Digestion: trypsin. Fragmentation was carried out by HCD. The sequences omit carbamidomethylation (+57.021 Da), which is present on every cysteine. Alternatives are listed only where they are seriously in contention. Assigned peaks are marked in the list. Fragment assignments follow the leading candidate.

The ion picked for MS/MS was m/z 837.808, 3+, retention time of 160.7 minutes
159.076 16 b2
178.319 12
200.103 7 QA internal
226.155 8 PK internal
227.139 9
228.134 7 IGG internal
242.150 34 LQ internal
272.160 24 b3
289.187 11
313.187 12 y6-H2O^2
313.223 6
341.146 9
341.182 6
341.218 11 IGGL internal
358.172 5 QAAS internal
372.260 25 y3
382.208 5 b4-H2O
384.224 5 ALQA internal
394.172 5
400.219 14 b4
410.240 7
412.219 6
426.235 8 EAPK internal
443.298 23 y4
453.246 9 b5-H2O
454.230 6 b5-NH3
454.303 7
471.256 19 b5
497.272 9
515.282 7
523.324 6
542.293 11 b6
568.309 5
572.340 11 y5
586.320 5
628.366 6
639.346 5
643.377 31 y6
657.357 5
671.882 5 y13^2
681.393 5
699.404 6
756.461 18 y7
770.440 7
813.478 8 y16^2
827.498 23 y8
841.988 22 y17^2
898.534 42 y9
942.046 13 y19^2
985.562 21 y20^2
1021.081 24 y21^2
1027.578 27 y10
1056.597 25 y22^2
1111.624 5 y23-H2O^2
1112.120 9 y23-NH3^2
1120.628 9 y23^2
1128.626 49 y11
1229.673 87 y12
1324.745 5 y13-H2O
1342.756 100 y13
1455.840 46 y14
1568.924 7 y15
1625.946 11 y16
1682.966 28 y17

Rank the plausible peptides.
1) SALQAASSIGGLILTTEAAIAEAPKK	high

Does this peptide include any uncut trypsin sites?
Count: 1. Location: after K25.

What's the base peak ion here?
For m/z 1342.756, the assignment is y13: the last 13 residues (LTTEAAIAEAPKK), charge 1+.

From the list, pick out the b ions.
b2, b3, b4, b5 and b6.